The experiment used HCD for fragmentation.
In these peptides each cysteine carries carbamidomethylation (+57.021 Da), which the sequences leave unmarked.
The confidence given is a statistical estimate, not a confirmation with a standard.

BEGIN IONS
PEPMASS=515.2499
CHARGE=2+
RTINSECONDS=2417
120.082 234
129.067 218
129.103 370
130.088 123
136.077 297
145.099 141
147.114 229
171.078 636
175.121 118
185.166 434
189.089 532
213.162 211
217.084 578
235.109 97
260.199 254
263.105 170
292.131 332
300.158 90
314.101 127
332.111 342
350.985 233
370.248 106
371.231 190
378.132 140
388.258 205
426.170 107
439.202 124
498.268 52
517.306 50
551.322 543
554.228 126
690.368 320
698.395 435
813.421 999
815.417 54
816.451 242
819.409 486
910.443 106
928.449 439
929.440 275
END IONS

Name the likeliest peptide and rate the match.
  TDDFYQLK	almost certain, 99%

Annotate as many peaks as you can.
y6 (813.421) | b2 (217.084) | y4 (551.322) | a2 (189.089) | y7 (928.449) | y5 (698.395) | y1-H2O (129.103) | b3 (332.111) | internal YQ (292.131) | Y immonium (136.077) | y2 (260.199) | F immonium (120.082) | y1 (147.114) | y3 (388.258) | y3-NH3 (371.231) | internal DF (263.105) | internal DDF (378.132) | b3-H2O (314.101) | internal DFYQ (554.228) | internal FYQ (439.202) | y1-NH3 (130.088) | internal DFY (426.170) | y3-H2O (370.248) | y7-H2O (910.443) | internal DF-CO (235.109)

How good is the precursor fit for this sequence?
m/z calculated: 515.2480. Resulting error: +3.7 ppm.

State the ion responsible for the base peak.
The peak at m/z 813.421 is the ion y6, which here means the last 6 residues (DFYQLK), charge 1+.

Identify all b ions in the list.
b2 and b3.

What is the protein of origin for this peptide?
Serine/threonine-protein kinase 40 (STK40, Q8N2I9), residues 59 to 66.